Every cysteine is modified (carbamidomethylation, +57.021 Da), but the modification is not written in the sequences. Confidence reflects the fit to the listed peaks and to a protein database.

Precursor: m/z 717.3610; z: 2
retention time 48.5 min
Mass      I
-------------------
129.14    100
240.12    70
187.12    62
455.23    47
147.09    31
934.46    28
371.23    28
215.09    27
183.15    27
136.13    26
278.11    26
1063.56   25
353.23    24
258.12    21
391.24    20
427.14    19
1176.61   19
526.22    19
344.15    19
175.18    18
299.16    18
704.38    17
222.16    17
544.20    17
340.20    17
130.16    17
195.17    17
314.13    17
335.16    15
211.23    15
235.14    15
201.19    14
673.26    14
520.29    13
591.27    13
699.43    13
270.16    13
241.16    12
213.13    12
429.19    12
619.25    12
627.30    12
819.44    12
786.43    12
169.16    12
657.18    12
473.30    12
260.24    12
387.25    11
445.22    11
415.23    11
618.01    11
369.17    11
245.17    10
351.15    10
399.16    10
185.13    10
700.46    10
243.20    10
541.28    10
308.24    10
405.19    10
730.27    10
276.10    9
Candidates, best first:
  EKLEN(+0.98)DIAEIMK (very high)
Mods: deamidation on N5
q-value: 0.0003
Organism: Homo sapiens
Observed mass: 1432.707 Da
Stretches of unproven order: E1-K2
Peak assignments:
129.14,y1-H2O
147.09,y1
240.12,b2-H2O
258.12,b2
260.24,y2-H2O
278.11,y2
353.23,b3-H2O
371.23,b3
391.24,y3
520.29,y4
591.27,y5
704.38,y6
730.27,b6
819.44,y7
934.46,y8
1063.56,y9
1176.61,y10

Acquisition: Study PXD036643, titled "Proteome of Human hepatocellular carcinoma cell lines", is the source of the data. The sample was prepared from Homo sapiens. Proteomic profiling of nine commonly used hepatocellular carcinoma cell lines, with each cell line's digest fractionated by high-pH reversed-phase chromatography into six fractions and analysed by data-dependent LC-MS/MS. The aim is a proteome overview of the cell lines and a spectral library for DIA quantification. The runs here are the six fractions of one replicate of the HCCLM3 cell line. Proteins were subjected to digestion with trypsin. Spectra were acquired by HCD fragmentation; the instrument was Q Exactive HF. Fragment masses are of low resolution, good to about 0.5 m/z.